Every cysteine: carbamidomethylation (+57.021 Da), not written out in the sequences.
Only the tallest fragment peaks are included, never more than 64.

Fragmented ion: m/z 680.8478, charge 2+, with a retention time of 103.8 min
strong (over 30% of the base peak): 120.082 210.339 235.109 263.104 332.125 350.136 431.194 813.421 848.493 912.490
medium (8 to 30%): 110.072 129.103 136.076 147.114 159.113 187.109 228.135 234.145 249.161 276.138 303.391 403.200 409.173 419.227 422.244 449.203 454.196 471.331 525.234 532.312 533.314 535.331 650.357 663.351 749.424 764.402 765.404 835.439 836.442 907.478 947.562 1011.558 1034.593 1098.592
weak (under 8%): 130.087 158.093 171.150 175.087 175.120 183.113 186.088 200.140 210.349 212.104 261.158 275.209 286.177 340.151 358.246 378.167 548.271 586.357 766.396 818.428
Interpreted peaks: a2 235.11; b3-18 332.13; y7 912.49; y6 813.42; b2 263.10; b4-18 431.19; b3 350.14; y7-64 848.49; F immonium 120.08; y1-18 129.10; Y immonium 136.08; y6-64 749.42; y9 1098.59; y4 535.33; y9-64 1034.59; y5 650.36; SV-28 internal 159.11; SV internal 187.11; y8 1011.56; y1 147.11; y3 422.24; y8-64 947.56; M(ox)K internal 276.14; b4 449.20; y4-64 471.33; y1-17 130.09; y5-64 586.36; y2 275.21; VYD internal 378.17; y3-64 358.25; b5 548.27; SVV internal 286.18
Peptide: DFSVVYDLM(ox)KK - 99%
Precursor mass error: +4.9 ppm
Share of listed intensity explained: 67%
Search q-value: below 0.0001
Order not shown by the fragments: D1-F2

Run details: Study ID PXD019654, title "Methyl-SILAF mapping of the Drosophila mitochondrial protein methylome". The biological material was derived from Drosophila melanogaster. The protease here was trypsin. Precursor fragmentation: HCD.